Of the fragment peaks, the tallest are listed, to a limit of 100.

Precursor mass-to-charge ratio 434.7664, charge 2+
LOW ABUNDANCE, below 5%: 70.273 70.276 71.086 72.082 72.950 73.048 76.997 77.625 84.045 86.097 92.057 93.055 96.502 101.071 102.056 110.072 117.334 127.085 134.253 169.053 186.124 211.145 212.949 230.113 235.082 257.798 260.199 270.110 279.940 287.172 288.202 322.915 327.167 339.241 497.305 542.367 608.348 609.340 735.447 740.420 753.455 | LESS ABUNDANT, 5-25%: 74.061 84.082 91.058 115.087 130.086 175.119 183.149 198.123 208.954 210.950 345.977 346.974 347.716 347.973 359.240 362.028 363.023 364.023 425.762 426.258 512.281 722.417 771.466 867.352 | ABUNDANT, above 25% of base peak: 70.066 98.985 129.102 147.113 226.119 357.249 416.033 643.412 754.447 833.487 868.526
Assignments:
m/z 147.113: y1 +K
m/z 260.199: y2 +I
m/z 357.249: y3 +P
m/z 542.367: y5 +GK
m/z 643.412: y6 +T
m/z 771.466: y7 +Q
m/z 226.119: b2 +PQ
m/z 327.167: b3 +T
m/z 512.281: b5 +GK
m/z 609.340: b6 +P
m/z 722.417: b7 +I
m/z 129.102: y1-H2O
m/z 130.086: y1-NH3
m/z 339.241: y3-H2O
m/z 753.455: y7-H2O
m/z 754.447: y7-NH3
m/z 198.123: a2
m/z 425.762: precursor-H2O++
m/z 426.258: precursor-NH3++
m/z 868.526: precursor
m/z 183.149: PI-CO internal
m/z 186.124: GK internal
m/z 211.145: PI internal
m/z 230.113: QT internal
m/z 287.172: TGK internal
m/z 70.066: immonium P
m/z 74.061: immonium T
m/z 84.045: immonium Q-NH3
m/z 84.082: immonium K-NH3
m/z 86.097: immonium L/I
m/z 101.071: immonium Q
Peptide call: PQTGKPIK (prob. 0.99)
Elemental formula: C39H69N11O11
Error: +0.5 ppm
Backbone bonds with an ion: 6 of 7
Neutral mass: 867.518 Da
Termini: one end was not made by the enzyme

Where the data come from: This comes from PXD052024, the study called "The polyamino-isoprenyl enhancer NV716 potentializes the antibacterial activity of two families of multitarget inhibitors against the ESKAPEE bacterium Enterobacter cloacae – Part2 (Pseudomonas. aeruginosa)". The biological source of the sample is Pseudomonas aeruginosa BWHPSA046. Sample conditions: strain: PAO1; material: total cell lysate; extract: streptavidin enrichment of desthiobiotin-clicked proteins. The peptides come from proteins digested with trypsin. The spectra were recorded on Q Exactive Plus. These are deconvoluted peaks, so an ion of higher charge, the precursor included, can appear at its 1+ m/z.